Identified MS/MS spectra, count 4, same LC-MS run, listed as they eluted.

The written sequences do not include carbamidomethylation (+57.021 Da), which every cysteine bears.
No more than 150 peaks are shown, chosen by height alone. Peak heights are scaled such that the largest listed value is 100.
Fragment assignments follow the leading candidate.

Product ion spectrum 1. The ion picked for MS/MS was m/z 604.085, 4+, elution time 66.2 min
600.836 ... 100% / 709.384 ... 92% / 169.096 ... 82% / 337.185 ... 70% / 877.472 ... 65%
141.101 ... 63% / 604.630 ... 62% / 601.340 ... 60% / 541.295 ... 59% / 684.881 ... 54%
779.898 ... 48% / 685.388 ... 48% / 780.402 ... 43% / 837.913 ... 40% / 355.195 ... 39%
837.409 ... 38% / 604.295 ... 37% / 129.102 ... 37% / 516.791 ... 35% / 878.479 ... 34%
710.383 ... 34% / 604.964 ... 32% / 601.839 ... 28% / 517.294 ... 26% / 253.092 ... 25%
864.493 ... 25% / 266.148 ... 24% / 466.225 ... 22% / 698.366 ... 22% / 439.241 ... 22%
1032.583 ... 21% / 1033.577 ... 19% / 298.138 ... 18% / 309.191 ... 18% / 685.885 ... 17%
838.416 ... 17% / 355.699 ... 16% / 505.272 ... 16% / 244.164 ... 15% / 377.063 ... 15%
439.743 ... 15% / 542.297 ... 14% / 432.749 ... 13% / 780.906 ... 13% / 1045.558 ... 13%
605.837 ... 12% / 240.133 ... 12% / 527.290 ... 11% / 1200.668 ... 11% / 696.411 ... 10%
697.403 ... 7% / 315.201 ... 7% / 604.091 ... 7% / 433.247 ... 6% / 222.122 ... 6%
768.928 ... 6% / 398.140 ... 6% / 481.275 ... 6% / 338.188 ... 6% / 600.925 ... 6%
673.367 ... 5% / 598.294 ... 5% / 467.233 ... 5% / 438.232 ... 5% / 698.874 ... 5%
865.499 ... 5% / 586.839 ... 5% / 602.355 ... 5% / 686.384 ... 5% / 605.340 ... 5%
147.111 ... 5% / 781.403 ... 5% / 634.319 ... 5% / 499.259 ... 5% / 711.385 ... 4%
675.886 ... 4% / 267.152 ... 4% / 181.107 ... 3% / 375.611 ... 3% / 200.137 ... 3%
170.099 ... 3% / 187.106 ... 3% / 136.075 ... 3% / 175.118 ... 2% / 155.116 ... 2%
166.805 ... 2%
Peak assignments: 147.111 y1 +K, 244.164 y2 +P, 315.201 y3 +A, 541.295 y5 +PE, 709.384 y7 +PA, 355.195 y7++, 877.472 y9 +PA, 439.241 y9++, 1045.558 y11 +PA, 864.493 b9, 432.749 b9++, 481.275 b10++ +P, 1032.583 b11 +A, 516.791 b11++, 1200.668 b13 +PA, 600.836 b13++, 684.881 b15++ +PA, 768.928 b17++ +PA, 129.102 y1-H2O, 240.133 b2-H2O, 141.101 int PA-CO, 169.096 int PA, 200.137 int AK, 266.148 int PAP, 298.138 int APE, 337.185 int PAPA, 466.225 int PAPEA, 505.272 int PAPAPA, 170.099 int PA isotope, 267.152 int PAP isotope, 338.188 int PAPA isotope, 355.699 y7++ isotope, 433.247 b9++ isotope, 439.743 y9++ isotope, 467.233 int PAPEA isotope, 517.294 b11++ isotope, 542.297 y5 isotope, 601.340 b13++ isotope, 601.839 b13++ 2nd isotope, 685.388 b15++ isotope, 685.885 b15++ 2nd isotope, 686.384 b15++ 3rd isotope, 710.383 y7 isotope, 711.385 y7 2nd isotope, 865.499 b9 isotope, 878.479 y9 isotope
First choice: KEAAKPAPAPAPAPAPAPAPAPEAPK, probability 90%

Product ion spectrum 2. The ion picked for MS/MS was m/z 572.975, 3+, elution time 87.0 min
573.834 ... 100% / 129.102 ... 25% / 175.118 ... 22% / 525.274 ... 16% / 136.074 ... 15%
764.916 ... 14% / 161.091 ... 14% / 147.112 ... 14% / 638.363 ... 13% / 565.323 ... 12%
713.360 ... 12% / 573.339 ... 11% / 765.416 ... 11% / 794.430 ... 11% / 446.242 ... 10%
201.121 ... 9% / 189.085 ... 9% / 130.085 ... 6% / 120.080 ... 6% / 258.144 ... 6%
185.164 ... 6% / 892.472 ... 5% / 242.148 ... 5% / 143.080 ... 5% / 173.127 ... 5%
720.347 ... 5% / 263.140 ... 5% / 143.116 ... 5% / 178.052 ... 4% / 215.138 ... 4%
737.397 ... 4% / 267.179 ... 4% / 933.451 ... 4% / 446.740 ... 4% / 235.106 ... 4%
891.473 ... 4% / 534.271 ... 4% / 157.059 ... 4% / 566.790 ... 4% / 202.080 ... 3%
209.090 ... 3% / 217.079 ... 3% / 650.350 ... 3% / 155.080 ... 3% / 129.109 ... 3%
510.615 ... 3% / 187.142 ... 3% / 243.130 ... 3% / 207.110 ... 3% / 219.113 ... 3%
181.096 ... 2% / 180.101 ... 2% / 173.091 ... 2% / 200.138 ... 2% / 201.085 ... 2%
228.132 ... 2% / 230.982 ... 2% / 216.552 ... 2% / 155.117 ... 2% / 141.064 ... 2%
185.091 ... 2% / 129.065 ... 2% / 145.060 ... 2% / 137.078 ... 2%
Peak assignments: 147.112 y1 +K, 737.397 y7, 794.430 y8 +G, 891.473 y9 +P, 446.242 y9++, 764.916 y15++, 189.085 b2 +TS, 713.360 b7, 534.271 b11++, 129.102 y1-H2O, 130.085 y1-NH3, 525.274 b11-H2O++, 161.091 a2, 258.144 a3, 638.363 int PGRVDL, 446.740 y9++ isotope, 765.416 y15++ isotope
First choice: TSPGRVDLPGSSTTLTK, probability 90%

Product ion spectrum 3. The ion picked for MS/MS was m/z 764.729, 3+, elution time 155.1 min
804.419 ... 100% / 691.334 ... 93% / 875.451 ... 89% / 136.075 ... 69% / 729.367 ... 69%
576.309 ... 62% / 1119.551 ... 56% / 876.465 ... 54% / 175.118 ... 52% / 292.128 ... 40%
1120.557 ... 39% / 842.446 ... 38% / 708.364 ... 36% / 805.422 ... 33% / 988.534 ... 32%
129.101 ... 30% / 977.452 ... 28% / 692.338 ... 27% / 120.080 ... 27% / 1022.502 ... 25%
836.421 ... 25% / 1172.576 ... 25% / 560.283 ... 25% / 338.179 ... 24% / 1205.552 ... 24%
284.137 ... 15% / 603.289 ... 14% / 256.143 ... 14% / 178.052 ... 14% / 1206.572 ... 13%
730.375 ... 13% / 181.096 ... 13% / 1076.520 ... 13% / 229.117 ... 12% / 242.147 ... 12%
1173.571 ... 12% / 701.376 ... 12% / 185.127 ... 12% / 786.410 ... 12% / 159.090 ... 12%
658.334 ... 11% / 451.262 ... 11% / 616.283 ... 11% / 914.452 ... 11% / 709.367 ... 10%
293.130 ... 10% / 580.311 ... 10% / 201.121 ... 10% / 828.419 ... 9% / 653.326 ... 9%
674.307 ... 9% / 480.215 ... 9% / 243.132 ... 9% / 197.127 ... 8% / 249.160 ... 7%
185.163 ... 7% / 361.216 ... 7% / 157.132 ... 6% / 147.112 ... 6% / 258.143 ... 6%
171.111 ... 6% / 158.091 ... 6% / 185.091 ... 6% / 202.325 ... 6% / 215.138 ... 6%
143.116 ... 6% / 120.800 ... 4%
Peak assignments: 175.118 y1 +R, 361.216 y3 +SV, 576.309 y5 +NT, 691.334 y6 +D, 804.419 y7 +I, 875.451 y8 +A, 988.534 y9 +L, 292.128 b2 +YQ, 977.452 b8, 1076.520 b9 +V, 1205.552 b10 +E, 603.289 b10++, 158.091 y1-NH3, 674.307 y6-NH3, 786.410 y7-H2O, 480.215 b8-H2O++, 143.116 int AV-CO, 157.132 int LA-CO, 171.111 int AV, 185.127 int LA, 201.121 int VE-CO, 215.138 int LE-CO, 229.117 int VE, 242.147 int QL, 243.132 int LE, 258.143 int EK, 136.075 Y immonium, 293.130 b2 isotope, 692.338 y6 isotope, 805.422 y7 isotope
First choice: YQLEKEDAVEVLAIDNTSVR, probability 99%
Likely co-fragmented peptide: IREGMAALQSDPWQQELYR, charge 3, m/z 764.38; its peaks: 338.179 y2, 451.262 y3, 658.334 b6, 708.364 y5, 729.367 b7, 836.421 y6, 842.446 b8, 1022.502 y7, 1119.551 y8

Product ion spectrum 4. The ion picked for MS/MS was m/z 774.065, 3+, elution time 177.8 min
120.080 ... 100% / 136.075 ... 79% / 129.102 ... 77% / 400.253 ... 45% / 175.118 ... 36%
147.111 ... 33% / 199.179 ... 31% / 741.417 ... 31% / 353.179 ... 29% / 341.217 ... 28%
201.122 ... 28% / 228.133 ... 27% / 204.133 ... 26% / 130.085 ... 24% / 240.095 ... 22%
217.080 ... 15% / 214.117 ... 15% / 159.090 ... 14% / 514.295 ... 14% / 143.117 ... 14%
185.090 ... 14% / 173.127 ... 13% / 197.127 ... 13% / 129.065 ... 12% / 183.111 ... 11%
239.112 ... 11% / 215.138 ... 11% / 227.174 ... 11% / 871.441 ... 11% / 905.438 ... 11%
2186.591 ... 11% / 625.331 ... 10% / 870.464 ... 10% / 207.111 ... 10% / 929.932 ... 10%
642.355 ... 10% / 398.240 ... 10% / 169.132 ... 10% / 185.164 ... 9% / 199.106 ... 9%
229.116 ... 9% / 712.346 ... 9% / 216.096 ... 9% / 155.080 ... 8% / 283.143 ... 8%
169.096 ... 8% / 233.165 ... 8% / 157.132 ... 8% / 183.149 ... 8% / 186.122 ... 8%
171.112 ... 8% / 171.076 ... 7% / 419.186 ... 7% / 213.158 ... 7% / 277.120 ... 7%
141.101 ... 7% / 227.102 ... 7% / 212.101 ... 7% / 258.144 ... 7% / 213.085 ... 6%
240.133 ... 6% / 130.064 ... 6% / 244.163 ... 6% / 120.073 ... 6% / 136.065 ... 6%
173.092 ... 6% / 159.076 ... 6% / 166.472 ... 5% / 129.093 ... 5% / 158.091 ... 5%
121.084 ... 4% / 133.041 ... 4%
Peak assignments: 147.111 y1 +K, 204.133 y2 +G, 400.253 y4 +PV, 514.295 y5 +N, 642.355 y6 +Q, 741.417 y7 +V, 870.464 y8 +E, 905.438 y17++, 227.174 b2 +II, 341.217 b3 +N, 129.102 y1-H2O, 130.085 y1-NH3, 186.122 y2-H2O, 625.331 y6-NH3, 199.179 a2, 141.101 int AP-CO, 143.117 int VA-CO, 169.096 int AP, 169.132 int PV-CO, 171.112 int VA, 185.090 int PS, 197.127 int PV, 201.122 int EV-CO, 212.101 int NP, 214.117 int NV, 228.133 int IN, 229.116 int EV, 398.240 int INVA, 120.080 F immonium, 136.075 Y immonium, 121.084 F immonium isotope
First choice: IINVAPSDSGVYSFEVQNPVGK, probability 90%

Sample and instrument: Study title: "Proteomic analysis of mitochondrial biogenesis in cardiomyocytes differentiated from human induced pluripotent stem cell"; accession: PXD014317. Species in the dataset: Homo sapiens and Mus musculus. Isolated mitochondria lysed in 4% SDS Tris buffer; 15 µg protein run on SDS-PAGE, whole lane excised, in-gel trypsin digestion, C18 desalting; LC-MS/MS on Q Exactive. Sample conditions: material: iPSC-derived cardiomyocytes; time: day 40 of differentiation; extract: mitochondria-enriched protein extract. Protease: trypsin. Instrument | Q Exactive.